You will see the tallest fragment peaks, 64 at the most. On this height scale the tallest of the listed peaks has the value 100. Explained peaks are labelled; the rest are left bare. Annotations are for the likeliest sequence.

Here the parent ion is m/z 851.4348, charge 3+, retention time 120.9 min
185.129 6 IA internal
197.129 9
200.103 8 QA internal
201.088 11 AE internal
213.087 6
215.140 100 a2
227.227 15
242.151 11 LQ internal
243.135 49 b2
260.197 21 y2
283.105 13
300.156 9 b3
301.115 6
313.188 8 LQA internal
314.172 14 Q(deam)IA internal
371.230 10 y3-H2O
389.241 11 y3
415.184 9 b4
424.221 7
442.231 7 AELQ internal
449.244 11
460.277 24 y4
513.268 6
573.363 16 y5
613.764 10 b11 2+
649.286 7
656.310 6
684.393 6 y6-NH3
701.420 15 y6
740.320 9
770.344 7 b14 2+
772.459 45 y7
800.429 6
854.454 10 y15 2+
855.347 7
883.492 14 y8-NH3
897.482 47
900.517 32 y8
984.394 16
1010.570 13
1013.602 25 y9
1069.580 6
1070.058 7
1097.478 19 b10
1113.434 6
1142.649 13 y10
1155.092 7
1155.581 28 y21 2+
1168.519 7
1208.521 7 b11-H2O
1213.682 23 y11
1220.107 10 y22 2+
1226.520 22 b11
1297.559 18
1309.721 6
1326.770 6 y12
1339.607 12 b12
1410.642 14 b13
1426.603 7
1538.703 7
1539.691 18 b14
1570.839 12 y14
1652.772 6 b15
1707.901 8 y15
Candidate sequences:
- LEGDSTELHDQ(deam)IAELQAQIAELK, secure
Modified residues: deamidation on Q11; Matched intensity: 73%; Bond coverage: 18 of 22; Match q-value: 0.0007; Protein: Myosin-9 isoform X1 (myh9b, A0AC58J082); Protein positions: 1056-1078; Measured neutral mass: 2551.283 Da

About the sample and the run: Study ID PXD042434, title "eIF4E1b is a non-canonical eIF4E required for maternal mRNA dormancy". Sample organism: Danio rerio. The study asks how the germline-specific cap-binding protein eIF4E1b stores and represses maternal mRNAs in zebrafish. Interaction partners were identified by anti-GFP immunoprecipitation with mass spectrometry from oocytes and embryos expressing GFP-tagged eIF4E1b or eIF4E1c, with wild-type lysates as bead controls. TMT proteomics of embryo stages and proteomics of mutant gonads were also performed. Digestion was done with trypsin. Which fragmentation method? HCD.